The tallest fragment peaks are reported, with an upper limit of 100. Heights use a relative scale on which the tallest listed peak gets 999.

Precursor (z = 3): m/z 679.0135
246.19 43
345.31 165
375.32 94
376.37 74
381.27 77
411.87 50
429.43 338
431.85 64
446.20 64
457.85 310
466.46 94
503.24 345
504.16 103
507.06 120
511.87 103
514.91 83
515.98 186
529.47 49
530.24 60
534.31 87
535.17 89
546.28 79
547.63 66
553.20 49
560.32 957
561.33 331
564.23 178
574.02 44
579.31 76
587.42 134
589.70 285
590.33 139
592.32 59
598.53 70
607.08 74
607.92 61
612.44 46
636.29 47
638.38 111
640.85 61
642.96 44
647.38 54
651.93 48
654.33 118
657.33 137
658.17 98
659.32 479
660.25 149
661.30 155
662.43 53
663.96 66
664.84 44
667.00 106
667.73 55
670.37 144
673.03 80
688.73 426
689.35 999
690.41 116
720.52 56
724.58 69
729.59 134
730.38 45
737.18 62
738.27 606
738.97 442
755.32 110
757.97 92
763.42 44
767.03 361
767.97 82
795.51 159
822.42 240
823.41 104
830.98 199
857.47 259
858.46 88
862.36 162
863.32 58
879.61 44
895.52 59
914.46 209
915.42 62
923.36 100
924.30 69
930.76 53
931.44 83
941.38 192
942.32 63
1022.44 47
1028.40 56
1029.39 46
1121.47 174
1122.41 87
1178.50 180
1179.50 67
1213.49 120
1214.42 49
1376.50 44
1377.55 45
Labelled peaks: y2^2 +S[+27.9949]K[+229.1629] 246.19 | y3 +T 592.32 | y4 +P 689.35 | y4^2 345.31 | y6 +PA 857.47 | y6^2 429.43 | y7 +G 914.46 | y7^2 457.85 | y9^2 +C[+57.0215]V 587.42 | b5 763.42 | b6 +V 862.36 | b7 +C[+57.0215] 1022.44 | b7^2 511.87 | b8 +V 1121.47 | b9 +G 1178.50 | b9^2 589.70 | b10^2 +P 638.38 | a3 535.17 | y4+i 690.41 | y6+i 858.46 | b6+i 863.32 | y7+i 915.42 | b8+i 1122.41 | b9+i 1179.50
Sequences that fit:
#1 [+229.1629]-M[+15.9949]ADEAVC[+57.0215]VGPAPTS[+27.9949]K[+229.1629] | tentative, 45%
#2 [+229.1629]-M[+15.9949]ADEAVC[+57.0215]VGPAPT[+27.9949]SK[+229.1629] | tentative, 40%
#3 other | speculative, 15%
Protein match: Propionyl-CoA carboxylase alpha chain, mitochondrial (PCCA, P05165); Position in protein: 105-119

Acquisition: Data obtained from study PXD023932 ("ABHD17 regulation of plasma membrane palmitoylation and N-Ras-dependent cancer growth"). The sample was prepared from Homo sapiens. Conditions of this sample: strain: OCI-AML3; material: cells. Digest: trypsin. Frag. method: CID. The fragment scans are low resolution (about ±0.5 m/z).